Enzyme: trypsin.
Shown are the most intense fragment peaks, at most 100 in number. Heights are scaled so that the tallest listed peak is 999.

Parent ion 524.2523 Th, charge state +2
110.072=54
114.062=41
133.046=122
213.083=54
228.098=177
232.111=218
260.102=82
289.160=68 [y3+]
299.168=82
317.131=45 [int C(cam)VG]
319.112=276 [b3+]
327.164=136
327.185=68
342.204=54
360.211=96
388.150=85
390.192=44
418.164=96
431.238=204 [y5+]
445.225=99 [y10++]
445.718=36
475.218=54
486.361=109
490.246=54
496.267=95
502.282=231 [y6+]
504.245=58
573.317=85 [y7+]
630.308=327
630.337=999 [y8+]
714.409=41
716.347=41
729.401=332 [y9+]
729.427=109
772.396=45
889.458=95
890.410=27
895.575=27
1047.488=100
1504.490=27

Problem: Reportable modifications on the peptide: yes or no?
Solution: Yes, this peptide carries carbamidomethylation on C3.

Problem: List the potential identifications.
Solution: SAC(cam)VGAAAAGGR
Match confidence: 99%

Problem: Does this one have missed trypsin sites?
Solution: Count: 0.